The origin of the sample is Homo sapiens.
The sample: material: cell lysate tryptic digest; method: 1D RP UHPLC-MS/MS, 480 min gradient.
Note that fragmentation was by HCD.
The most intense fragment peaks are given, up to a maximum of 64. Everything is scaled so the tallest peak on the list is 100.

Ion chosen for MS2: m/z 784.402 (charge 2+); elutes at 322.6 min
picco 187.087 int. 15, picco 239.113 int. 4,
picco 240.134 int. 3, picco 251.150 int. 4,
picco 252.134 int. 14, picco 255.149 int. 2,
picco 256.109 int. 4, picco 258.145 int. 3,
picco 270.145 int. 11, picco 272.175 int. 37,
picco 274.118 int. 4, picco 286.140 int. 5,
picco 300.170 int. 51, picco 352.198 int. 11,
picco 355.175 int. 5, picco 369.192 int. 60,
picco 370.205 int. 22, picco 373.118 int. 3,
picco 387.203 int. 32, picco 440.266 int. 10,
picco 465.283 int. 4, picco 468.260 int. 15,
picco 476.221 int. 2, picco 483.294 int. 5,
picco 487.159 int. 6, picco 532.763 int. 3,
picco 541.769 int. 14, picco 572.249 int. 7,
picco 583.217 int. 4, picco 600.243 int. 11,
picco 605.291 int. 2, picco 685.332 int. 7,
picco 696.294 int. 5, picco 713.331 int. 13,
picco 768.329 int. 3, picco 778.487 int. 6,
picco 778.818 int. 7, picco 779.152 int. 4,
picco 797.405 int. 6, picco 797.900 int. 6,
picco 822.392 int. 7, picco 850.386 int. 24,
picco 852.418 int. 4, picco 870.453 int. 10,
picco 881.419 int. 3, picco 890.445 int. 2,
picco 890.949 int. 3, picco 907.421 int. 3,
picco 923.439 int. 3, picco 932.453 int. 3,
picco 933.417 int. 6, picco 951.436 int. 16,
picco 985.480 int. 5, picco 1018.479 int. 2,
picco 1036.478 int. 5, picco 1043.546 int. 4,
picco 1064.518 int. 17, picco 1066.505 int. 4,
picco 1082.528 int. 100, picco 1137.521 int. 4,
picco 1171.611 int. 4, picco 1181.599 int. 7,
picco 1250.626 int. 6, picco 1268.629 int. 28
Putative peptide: LWSVPDC(cam)NLLHTL (firm)
Formula: C71H110N18O20S
Organism: Homo sapiens
Residues the ladder does not order: L1-W2, C7-L9, H11-L13
Peak assignments: {"internal HT": 239.113, "internal LH": 251.150, "internal WS-H2O": 256.109, "a2": 272.175, "internal WS": 274.118, "b2": 300.170, "y3-H2O": 352.198, "b3-H2O": 369.192, "y3": 370.205, "internal PDC(cam)": 373.118, "b3": 387.203, "y4-H2O": 465.283, "b4-H2O": 468.260, "y4": 483.294, "internal PDC(cam)N": 487.159, "y9-H2O^2+": 532.763, "y9^2+": 541.769, "internal PDC(cam)NL": 600.243, "internal PDC(cam)NLL": 713.331, "y7": 870.453, "y8": 985.480, "y9-H2O": 1064.518, "y9": 1082.528, "y10": 1181.599, "y11-H2O": 1250.626, "y11": 1268.629}